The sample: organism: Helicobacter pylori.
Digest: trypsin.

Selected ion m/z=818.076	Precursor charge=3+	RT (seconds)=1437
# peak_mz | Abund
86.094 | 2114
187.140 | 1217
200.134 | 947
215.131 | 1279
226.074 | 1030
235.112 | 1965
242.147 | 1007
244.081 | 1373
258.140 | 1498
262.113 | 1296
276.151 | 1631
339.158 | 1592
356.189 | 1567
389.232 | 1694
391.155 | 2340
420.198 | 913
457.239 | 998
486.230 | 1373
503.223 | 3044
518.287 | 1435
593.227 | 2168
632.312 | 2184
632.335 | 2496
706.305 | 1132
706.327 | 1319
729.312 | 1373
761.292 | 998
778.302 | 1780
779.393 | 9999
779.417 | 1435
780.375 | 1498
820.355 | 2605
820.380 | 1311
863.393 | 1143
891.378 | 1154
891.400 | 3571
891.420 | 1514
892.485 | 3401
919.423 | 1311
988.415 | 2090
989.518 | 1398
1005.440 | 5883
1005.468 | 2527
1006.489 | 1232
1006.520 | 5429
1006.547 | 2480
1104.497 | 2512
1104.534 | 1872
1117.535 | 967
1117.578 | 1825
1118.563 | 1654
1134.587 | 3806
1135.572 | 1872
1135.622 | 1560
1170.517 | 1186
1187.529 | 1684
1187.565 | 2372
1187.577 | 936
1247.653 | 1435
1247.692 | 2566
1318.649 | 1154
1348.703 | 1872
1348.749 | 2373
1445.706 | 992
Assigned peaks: 276.15: y2 +EK; 389.23: y3 +I; 518.29: y4 +E; 632.34: y5 +N; 779.39: y6 +F; 892.49: y7 +I; 1006.52: y8 +N; 1134.59: y9 +Q; 1247.65: y10 +L; 1348.70: y11 +T; 420.20: b4; 778.30: b7 +NED; 891.40: b8 +L; 1005.44: b9 +N; 503.22: b9²⁺; 1104.50: b10 +V; 1318.65: b12 +TL; 1117.54: y9-NH3; 761.29: b7-NH3; 988.42: b9-NH3; 1187.53: b11-H2O; 457.24: int TLQN; 593.23: int PHNED; 86.09: immonium L/I
Candidate peptides:
#1 NAPHNEDLNVTLQNIFNEIEK [very strong, 99%]
Modified residues: none | Matched intensity: 50% | Backbone bonds with an ion: 14 of 20 | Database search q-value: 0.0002 | Species: Helicobacter pylori